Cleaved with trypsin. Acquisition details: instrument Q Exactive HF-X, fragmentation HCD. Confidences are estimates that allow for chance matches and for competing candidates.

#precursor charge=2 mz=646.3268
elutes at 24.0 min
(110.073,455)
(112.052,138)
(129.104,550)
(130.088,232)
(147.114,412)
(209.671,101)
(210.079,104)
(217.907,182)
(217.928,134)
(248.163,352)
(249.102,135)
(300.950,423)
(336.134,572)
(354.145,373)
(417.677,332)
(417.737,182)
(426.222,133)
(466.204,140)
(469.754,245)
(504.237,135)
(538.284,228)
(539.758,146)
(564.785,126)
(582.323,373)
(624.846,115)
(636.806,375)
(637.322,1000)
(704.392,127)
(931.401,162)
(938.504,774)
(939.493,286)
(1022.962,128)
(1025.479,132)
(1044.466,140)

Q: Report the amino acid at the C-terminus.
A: Residue: lysine (K).

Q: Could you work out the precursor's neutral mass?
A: A neutral mass of 1290.639 Da follows from (m/z − 1.00728) × 2.

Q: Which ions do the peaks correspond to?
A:
  147.114 y1
  248.163 y2
  704.392 y6
  938.504 y8
  469.754 y8(2+)
  538.284 y9(2+)
  354.145 b3
  931.401 b8
  466.204 b8(2+)
  129.104 y1-H2O
  130.088 y1-NH3
  336.134 b3-H2O
  637.322 p-H2O(2+)
  110.073 H immonium

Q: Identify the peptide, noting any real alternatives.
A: ESHPHDVEITK
Reliability: almost certain
Also possible: none

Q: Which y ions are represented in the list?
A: y1, y2, y6, y8 and y9.

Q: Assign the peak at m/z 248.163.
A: The ion y2 accounts for m/z 248.163: the last 2 residues (TK), charge 1+.

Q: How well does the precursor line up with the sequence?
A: Error in ppm: +14.4 (calculated m/z 646.3175).